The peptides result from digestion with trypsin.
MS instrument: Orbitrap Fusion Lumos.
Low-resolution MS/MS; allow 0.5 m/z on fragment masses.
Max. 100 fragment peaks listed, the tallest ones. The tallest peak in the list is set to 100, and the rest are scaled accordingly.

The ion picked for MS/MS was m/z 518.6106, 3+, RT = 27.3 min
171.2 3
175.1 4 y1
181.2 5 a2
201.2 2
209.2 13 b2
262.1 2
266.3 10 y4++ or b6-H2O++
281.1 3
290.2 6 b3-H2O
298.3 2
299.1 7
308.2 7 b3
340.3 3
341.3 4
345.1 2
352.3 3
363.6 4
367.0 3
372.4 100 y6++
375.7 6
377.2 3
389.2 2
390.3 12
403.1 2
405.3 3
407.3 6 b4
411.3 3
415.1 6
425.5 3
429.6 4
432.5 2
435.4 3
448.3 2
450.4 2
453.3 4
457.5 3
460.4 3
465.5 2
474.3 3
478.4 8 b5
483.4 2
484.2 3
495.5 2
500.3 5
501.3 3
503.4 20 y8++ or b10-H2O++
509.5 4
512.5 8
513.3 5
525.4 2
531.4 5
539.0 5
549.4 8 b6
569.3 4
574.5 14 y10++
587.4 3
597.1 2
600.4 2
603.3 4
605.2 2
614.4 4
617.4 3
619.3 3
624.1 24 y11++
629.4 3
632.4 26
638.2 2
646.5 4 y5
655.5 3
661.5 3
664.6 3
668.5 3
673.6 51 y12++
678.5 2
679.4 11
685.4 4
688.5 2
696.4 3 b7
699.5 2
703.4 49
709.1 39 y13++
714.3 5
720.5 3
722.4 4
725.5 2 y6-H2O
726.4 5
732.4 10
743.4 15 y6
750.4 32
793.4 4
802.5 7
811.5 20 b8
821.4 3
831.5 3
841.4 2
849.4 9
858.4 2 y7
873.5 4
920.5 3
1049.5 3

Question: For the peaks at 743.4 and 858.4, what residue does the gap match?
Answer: A gap of 115.0 fits aspartate (D), residue mass 115.0.

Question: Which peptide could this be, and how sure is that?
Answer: HAVVAAFDPDVTRR
P(correct): 0.99

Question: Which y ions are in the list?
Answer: y1, y5, y6, y7, y10, y11, y12 and y13.

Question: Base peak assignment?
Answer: Identity of m/z 372.4: y6++ - the last 6 residues (PDVTRR), charge 2+.